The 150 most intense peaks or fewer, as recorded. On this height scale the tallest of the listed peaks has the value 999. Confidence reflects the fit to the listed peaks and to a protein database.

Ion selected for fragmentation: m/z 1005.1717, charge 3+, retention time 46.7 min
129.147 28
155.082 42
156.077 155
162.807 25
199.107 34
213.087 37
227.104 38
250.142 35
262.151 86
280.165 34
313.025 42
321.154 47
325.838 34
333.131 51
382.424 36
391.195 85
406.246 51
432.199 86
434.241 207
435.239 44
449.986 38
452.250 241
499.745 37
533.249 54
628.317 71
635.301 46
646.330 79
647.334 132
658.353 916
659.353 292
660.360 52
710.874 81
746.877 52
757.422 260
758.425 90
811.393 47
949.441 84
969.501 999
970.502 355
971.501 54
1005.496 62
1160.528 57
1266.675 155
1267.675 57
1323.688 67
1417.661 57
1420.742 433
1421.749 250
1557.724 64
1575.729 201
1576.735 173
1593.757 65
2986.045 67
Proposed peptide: [Acetyl]-NGHVTISESPEELGTPGPSLPDVPGIESR 0.90
PTMs: acetylation on the N-terminus; Calculated monoisotopic mass: 3012.4676 Da; Error: +8.5 ppm; Share of listed intensity explained: 80%; Bond coverage: 8 of 28; Species: Homo sapiens; Precursor neutral mass: 3012.493 Da
Fragment assignments: internal-PG (155.082); internal-TP (199.107); internal-PD (213.087); internal-PE (227.104); y_2 (262.151); b_3-H2O (333.131); y_3 (391.195); b_4-H2O (432.199); internal-PGPSL (452.250); b_5-H2O (533.249); b_6-H2O (646.330); y_6 (658.353); y_6 isotope (659.353); y_6 2nd isotope (660.360); y_14++ (710.874); y_7 (757.422); y_7 isotope (758.425); b_9-H2O (949.441); y_9 (969.501); y_9 isotope (970.502); y_9 2nd isotope (971.501); y_12 (1266.675); y_12 isotope (1267.675); y_13 (1323.688); b_13-H2O (1417.661); y_14 (1420.742); y_14 isotope (1421.749); b_15-H2O (1575.729); b_15-H2O isotope (1576.735); b_15 (1593.757)

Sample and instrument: The sample originates from Homo sapiens. Peptide fragmentation: HCD.